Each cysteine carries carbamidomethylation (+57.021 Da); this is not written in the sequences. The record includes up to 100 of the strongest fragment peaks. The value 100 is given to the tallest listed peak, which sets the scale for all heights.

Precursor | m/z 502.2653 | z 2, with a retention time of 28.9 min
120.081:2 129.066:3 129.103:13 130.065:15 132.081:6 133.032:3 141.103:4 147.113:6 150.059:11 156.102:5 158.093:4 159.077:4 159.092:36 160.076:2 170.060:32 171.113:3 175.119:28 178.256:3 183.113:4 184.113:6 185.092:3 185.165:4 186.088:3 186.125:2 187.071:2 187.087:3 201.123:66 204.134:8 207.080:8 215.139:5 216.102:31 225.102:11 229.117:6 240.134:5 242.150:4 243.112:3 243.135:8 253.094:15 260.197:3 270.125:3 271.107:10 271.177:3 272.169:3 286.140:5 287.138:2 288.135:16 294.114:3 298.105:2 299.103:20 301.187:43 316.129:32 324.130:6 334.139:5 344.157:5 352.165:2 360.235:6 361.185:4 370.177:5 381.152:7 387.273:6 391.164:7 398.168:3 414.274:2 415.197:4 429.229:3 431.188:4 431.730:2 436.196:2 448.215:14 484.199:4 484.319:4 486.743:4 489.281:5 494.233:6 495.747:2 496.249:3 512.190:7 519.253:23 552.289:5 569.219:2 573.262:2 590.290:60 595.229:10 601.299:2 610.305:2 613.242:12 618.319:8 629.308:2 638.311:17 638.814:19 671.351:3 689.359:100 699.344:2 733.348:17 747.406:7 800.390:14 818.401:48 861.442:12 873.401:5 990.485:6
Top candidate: AGQGEFIPGK [fairly confident, 90%]
Chemical formula: C45H70N12O14; Calculated mass: 1002.5134 Da; Error: +2.6 ppm; Precursor neutral mass: 1002.516 Da; Stretches of unproven order: A1-G2, G4-F6
Interpreted peaks:
y3: 301.187
b8: 800.390
y1-H2O: 129.103
y2: 204.134
y7: 747.406
y1: 147.113
b2: 129.066
y8-H2O^2: 429.229
F immonium: 120.081
y4: 414.274
y2-H2O: 186.125
Likely interfering peptide: DIGDLEKDEEGKR (3+), giving y1 175.119, b2 229.117, b3 286.140, y3 360.235, y4 489.281, y5 618.319, y6 733.348, y7 861.442, y8 990.485

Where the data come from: Species: Moorella thermoacetica ATCC 39073. Sample conditions: strain: ATCC 39073. Peptides were produced with trypsin as the protease. Tandem mass spectra were obtained on Orbitrap Fusion Lumos by means of HCD fragmentation.